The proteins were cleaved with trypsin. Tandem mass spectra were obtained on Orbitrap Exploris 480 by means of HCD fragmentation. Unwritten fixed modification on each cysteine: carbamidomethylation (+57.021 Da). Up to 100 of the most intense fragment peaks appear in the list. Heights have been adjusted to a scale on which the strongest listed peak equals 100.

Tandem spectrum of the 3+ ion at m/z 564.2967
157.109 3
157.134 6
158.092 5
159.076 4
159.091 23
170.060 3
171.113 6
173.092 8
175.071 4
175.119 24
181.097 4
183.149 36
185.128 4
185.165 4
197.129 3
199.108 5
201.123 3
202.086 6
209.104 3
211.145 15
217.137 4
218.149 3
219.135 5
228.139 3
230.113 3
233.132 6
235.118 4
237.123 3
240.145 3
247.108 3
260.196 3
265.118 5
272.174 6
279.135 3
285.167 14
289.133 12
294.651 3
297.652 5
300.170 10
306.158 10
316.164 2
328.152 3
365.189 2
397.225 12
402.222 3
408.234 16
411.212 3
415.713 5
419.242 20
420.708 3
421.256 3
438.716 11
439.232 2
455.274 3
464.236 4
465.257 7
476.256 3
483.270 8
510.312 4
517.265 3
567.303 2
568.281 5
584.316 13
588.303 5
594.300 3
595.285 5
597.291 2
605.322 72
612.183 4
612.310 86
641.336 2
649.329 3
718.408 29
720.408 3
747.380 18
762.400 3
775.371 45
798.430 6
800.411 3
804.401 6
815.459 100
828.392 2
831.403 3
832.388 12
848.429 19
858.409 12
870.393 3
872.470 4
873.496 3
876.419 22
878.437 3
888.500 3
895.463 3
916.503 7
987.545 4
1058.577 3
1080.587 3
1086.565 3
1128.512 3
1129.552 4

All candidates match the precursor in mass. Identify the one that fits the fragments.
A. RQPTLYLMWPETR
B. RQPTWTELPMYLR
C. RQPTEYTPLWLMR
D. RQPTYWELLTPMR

C, sequence RQPTEYTPLWLMR. Matched b and y ions stand at 3 for A, 3 for B, 15 for C and 4 for D.

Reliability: 0.99
Fragment matches:
- 175.119: y1
- 306.158: y2
- 419.242: y3
- 605.322: y4
- 718.408: y5
- 815.459: y6
- 408.234: y6++
- 916.503: y7
- 285.167: b2
- 483.270: b4
- 612.310: b5
- 775.371: b6
- 876.419: b7
- 438.716: b7++
- 1086.565: b9
- 157.109: y1-H2O
- 158.092: y1-NH3
- 289.133: y2-NH3
- 402.222: y3-NH3
- 588.303: y4-NH3
- 294.651: y4-NH3++
- 798.430: y6-NH3
- 365.189: b3-NH3
- 465.257: b4-H2O
- 233.132: b4-H2O++
- 594.300: b5-H2O
- 595.285: b5-NH3
- 297.652: b5-H2O++
- 858.409: b7-H2O
- 455.274: a4
- 584.316: a5
- 747.380: a6
- 848.429: a7
- 171.113: PT-CO internal
- 181.097: PT-H2O internal
- 183.149: PL-CO internal
- 199.108: PT internal
- 211.145: PL internal
- 237.123: YT-CO internal
- 247.108: YT-H2O internal
- 265.118: YT internal
- 272.174: LW-CO internal
- 300.170: LW internal
- 328.152: PTE internal
- 397.225: PLW internal
- 159.091: immonium W